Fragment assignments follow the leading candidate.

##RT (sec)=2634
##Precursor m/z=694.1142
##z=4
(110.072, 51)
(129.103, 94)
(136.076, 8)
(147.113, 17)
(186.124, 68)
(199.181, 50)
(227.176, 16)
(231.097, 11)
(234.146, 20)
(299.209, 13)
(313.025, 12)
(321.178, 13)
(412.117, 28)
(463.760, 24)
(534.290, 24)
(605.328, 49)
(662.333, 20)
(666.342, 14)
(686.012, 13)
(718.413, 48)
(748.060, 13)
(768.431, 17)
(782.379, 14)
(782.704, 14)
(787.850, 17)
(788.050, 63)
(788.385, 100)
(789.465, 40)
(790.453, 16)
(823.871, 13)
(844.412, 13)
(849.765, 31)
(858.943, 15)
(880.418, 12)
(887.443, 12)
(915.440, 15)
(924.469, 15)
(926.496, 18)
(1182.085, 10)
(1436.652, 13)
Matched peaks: y21^3 13C at 788.385, y1-H2O at 129.103, int. GK at 186.124, y21^3 at 788.050, imm. H at 110.072, a2 at 199.181, y7 at 605.328, y8 at 718.413, y23^3 at 849.765, y10^2 at 463.760, y6 at 534.290, b16^3 at 662.333, y2 at 234.146, y1 at 147.113, b2 at 227.176, b15^2 at 924.469, b14^2 at 858.943, int. LGK at 299.209, y3 at 321.178, b17^3 at 686.012, y24^3 at 887.443, int. ET at 231.097, imm. Y at 136.076
Sequence: ILGKPVM[+15.9949]ERWETPYMHALAAAASSK
Estimated probability: 0.75
Runners-up: ILGKPVMERWETPYM[+15.9949]HALAAAASSK, probability 0.25
The peaks do not settle the modification site.
Protein match: Guanidinoacetate N-methyltransferase (GAMT, Q14353)
Protein positions: 36-60
Species: Homo sapiens

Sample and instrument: Source organism: Homo sapiens. Protein cleavage by trypsin. Tandem mass spectra were obtained by HCD.